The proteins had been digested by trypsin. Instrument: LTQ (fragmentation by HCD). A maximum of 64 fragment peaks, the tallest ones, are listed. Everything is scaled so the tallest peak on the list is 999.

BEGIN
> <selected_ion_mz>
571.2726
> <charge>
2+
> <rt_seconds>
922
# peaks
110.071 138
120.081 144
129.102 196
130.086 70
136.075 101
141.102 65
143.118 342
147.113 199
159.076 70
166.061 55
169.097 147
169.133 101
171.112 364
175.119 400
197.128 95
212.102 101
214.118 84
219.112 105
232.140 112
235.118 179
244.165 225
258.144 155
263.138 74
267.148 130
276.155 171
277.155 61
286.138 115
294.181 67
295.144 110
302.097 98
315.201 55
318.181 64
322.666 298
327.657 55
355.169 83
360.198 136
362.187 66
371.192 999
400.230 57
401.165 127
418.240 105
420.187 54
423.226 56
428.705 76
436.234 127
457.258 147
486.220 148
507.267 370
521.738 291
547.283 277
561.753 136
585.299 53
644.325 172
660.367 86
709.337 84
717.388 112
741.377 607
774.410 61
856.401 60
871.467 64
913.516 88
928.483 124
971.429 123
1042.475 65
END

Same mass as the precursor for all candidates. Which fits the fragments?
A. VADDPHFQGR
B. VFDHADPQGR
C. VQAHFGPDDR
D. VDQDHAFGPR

Answer: A, VADDPHFQGR.

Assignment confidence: confident, 99%
Annotation:
  175.119 y1
  232.140 y2
  360.198 y3
  507.267 y4
  644.325 y5
  322.666 y5 2+
  741.377 y6
  371.192 y6 2+
  856.401 y7
  428.705 y7 2+
  971.429 y8
  486.220 y8 2+
  1042.475 y9
  521.738 y9 2+
  171.112 b2
  286.138 b3
  401.165 b4
  143.118 a2
  258.144 a3
  235.118 internal-PH
  302.097 internal-ADD
  110.071 Imm-H
  120.081 Imm-F